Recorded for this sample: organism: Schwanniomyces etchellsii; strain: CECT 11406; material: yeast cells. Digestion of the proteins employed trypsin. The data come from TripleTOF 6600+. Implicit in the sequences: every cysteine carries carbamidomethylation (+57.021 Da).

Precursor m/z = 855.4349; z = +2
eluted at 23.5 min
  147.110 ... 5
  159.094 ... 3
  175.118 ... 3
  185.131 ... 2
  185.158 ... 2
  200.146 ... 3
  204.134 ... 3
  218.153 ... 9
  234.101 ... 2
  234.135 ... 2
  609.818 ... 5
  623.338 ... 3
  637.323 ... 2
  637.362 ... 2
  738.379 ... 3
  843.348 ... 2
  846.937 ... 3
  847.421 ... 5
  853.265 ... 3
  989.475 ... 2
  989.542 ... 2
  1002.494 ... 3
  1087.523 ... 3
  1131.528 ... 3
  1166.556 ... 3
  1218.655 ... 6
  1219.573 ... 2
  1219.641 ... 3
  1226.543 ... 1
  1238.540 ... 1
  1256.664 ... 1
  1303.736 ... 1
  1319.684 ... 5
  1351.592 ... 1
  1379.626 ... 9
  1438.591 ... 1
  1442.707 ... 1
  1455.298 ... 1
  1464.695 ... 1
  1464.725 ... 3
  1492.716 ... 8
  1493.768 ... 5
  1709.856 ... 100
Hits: {"WGFTPLNRDEYIAK": 0.99}
Modifications: none; Calculated mass: 1708.8573 Da; Share of listed intensity explained: 73%; Cleavages seen: 7 of 13; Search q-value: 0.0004; Residues whose order the peaks leave open: W1-F3, P5-R8, E10-Y11
Ion assignments: [(147.110, "y1"), (218.153, "y2"), (623.338, "y5"), (738.379, "y6"), (1218.655, "y10"), (609.818, "y10^2"), (1319.684, "y11"), (1087.523, "b9"), (1379.626, "b11"), (1492.716, "b12"), (1464.725, "a12"), (846.937, "precursor-17^2"), (1709.856, "precursor"), (159.094, "immonium W")]